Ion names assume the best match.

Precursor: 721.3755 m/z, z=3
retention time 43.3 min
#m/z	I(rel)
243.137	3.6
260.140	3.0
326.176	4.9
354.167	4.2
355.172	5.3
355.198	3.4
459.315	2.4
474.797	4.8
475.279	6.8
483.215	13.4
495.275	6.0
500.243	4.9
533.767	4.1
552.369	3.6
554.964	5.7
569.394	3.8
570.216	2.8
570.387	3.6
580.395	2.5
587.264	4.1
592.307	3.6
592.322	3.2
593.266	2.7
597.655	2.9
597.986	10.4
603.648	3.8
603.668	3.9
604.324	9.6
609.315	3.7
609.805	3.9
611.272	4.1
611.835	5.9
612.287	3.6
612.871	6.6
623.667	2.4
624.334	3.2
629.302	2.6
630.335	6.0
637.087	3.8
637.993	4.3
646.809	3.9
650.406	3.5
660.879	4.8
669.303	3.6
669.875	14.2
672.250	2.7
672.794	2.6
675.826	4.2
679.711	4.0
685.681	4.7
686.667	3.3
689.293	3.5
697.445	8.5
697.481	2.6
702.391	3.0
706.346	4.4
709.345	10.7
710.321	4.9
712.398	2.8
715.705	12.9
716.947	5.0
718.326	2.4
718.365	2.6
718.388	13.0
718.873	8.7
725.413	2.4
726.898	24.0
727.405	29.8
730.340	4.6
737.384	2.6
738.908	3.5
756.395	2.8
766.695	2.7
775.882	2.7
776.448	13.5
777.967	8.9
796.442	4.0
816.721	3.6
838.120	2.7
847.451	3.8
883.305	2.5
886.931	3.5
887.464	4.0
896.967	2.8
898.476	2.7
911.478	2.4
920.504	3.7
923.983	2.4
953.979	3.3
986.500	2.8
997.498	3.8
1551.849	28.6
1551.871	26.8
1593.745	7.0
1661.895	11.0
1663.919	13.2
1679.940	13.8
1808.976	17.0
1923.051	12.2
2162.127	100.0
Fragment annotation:
| m/z | ion |
|---|---|
| 2162.127 | prec |
| 727.405 | y12^2+i |
| 1551.849 | y13 |
| 726.898 | y12^2 |
| 1808.976 | y15 |
| 669.875 | y11^2 |
| 1679.940 | y14 |
| 483.215 | b4 |
| 718.388 | y12-17^2 |
| 715.705 | prec-17^3 |
| 1661.895 | y14-18 |
| 697.445 | y6 |
| 1593.745 | b13 |
| 326.176 | a3 |
| 500.243 | EIEQ internal |
| 660.879 | y11-18^2 |
| 354.167 | b3 |
| 611.272 | b5 |
| 569.394 | y5 |
| 593.266 | b5-18 |
Call: [Gln->pyro-Glu]-QEIEQVNDFKNHQLPLAR
Reliability: 90%
Close rivals: none
Modified residues: cyclisation to pyroglutamate on the N-terminus | Precursor error: +6.0 ppm | Bonds covered: 7 of 17 | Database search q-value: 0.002

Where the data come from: Species sampled: Arabidopsis thaliana. The sample: material: seedlings; time: 10 days; extract: anti-GFP immunoprecipitation. Digestion enzyme: trypsin. How were the spectra acquired? On timsTOF Pro, using CID.